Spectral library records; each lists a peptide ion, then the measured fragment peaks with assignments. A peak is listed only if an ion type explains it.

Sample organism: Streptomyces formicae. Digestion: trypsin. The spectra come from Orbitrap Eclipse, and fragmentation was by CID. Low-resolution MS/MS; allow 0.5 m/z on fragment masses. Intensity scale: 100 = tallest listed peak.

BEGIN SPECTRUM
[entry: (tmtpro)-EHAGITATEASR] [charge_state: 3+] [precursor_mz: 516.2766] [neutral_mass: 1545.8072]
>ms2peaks
> 286.15 52 b2^2+
> 321.68 35 b3^2+
> 333.17 11 y3
> 350.19 86 b4^2+
> 406.34 10 a1
> 406.74 83 b5^2+
> 434.24 21 b1
> 448.22 43 b6-H2O^2+
> 457.23 41 b6^2+
> 462.23 16 y4
> 479.76 10 y10-H2O^2+
> 483.74 31 b7-H2O^2+
> 488.71 11 y10^2+
> 492.77 19 b7^2+
> 510.37 49 parent-H2O^3+
> 534.27 9 b8-H2O^2+
> 543.30 8 a2 or b8^2+
> 563.26 45 y5
> 571.38 38 b2
> 607.87 12 b9^2+
> 634.33 50 y6
> 635.35 11 y6 isotope
> 717.38 8 y7-H2O
> 735.33 100 y7
> 736.34 26 y7 isotope
> 848.46 11 y8
> 905.46 32 y9
> 906.50 10 y9 isotope
> 976.53 9 y10
END SPECTRUM
P(correct): 99%

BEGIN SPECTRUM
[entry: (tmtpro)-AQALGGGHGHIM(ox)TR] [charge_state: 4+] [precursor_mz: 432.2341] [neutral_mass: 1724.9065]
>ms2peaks
> 376.29 5 b1
> 384.84 10 y11^3+
> 423.39 36 y3
> 491.23 13 y9^2+
> 504.30 13 b2
> 519.71 100 y10^2+
> 575.31 45 b3
> 611.71 9 y12^2+
END SPECTRUM
P(correct): 99%